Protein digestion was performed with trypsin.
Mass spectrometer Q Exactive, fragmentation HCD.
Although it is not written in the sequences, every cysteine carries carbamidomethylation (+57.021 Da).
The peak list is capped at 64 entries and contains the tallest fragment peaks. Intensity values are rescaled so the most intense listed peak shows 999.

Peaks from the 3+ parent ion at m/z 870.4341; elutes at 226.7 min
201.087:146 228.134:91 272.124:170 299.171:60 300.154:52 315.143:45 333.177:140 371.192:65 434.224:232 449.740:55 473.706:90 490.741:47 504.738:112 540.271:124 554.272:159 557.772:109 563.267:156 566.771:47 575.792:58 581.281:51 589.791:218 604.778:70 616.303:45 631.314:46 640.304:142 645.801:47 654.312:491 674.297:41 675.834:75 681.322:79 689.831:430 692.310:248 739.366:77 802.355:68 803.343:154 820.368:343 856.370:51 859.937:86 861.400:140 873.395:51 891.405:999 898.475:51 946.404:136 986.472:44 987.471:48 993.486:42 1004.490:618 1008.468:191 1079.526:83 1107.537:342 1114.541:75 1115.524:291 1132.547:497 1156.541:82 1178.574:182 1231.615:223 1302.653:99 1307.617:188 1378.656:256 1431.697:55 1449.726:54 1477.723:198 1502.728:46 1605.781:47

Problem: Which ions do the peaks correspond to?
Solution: {"201.087": "int. AE", "228.134": "int. VQ", "272.124": "int. AEA", "299.171": "int. AVQ", "300.154": "int. VAE", "315.143": "b2", "333.177": "y3", "371.192": "int. VAEA", "434.224": "y4", "504.738": "b7^2", "554.272": "b8^2", "557.772": "y10-18^2", "563.267": "y5", "581.281": "b9-17^2", "589.791": "b9^2", "645.801": "b10-17^2", "654.312": "b10^2", "674.297": "y6-18", "681.322": "b11-17^2", "689.831": "b11^2", "692.310": "y6", "739.366": "b12^2", "802.355": "y7-18", "803.343": "y7-17", "820.368": "y7", "859.937": "b14^2", "861.400": "b6", "873.395": "y8-18", "891.405": "y8", "986.472": "y9-18", "987.471": "y9-17", "1004.490": "y9", "1008.468": "b7", "1079.526": "b18-18^2", "1107.537": "b8", "1114.541": "y10-18", "1115.524": "y10-17", "1132.547": "y10", "1178.574": "b9", "1231.615": "y11", "1302.653": "y12", "1307.617": "b10", "1378.656": "b11", "1431.697": "y13", "1449.726": "a12", "1477.723": "b12", "1502.728": "y14", "1605.781": "b13"}

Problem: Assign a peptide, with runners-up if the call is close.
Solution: WQNRFEFVAEAVQLAQEETGEK (highly likely, 90%)

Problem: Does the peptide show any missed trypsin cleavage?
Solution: 1 in total, after R4.

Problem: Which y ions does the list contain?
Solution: y3, y4, y5, y6, y7, y8, y9, y10, y11, y12, y13 and y14.

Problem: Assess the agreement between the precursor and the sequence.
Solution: Against the calculated m/z of 870.4259, the error is +9.5 ppm.

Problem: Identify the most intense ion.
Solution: Identity of m/z 891.405: y8 - the last 8 residues (AQEETGEK), charge 1+.